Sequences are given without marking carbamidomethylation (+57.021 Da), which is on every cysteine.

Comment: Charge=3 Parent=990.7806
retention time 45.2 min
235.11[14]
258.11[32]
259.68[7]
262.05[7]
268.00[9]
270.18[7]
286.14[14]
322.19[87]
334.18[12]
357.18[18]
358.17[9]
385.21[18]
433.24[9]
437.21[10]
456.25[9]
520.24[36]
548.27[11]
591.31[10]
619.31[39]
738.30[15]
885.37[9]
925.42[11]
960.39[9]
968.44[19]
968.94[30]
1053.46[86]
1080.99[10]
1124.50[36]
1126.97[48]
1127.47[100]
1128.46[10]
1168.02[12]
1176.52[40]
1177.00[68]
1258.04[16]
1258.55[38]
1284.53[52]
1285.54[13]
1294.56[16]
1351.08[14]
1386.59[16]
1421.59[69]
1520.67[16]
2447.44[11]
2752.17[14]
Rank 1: VVADAYVSDDSGTGIVHCAPAFGEDDFR (near certain, 99%)
Formula: C128H188N34O46S | Monoisotopic mass: 2969.3138 Da | Cleavages seen: 16 of 27 | Organism: Toxoplasma gondii | Measured neutral mass: 2969.320 Da | Residues the ladder does not order: S8-D10, S11-I15, P20-A21, G23-D25, F27-R28
Fragment ions:
235.11[14] [internal-AY]
258.11[32] [internal-ADA]
259.68[7] [?]
262.05[7] [?]
268.00[9] [?]
270.18[7] [b3]
286.14[14] [internal-VAD]
322.19[87] [y2]
334.18[12] [internal-AYV]
357.18[18] [internal-VADA]
358.17[9] [?]
385.21[18] [b4]
433.24[9] [?]
437.21[10] [y3]
456.25[9] [b5]
520.24[36] [?]
548.27[11] [?]
591.31[10] [a6]
619.31[39] [b6]
738.30[15] [y6]
885.37[9] [y7]
925.42[11] [?]
960.39[9] [?]
968.44[19] [y18++]
968.94[30] [y18++ 13C]
1053.46[86] [y9]
1080.99[10] [?]
1124.50[36] [y10]
1126.97[48] [y21++]
1127.47[100] [y21++ 13C]
1128.46[10] [?]
1168.02[12] [y22-NH3++]
1176.52[40] [y22++]
1177.00[68] [?]
1258.04[16] [y23++]
1258.55[38] [b25-H2O++]
1284.53[52] [y11]
1285.54[13] [?]
1294.56[16] [?]
1351.08[14] [y25++]
1386.59[16] [y26++]
1421.59[69] [y12]
1520.67[16] [y13]
2447.44[11] [?]
2752.17[14] [?]

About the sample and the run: organism=Toxoplasma gondii GT1. Toxoplasma gondii tachyzoites with the rhoptry kinase RON13 knocked down were compared with parental parasites. RON4 was immunoprecipitated and analysed by mass spectrometry to study the RON complex. The study aims to show how RON13 affects phosphorylation and invasion. Cleavage enzyme: trypsin. Instrument for these spectra: Q Exactive Plus.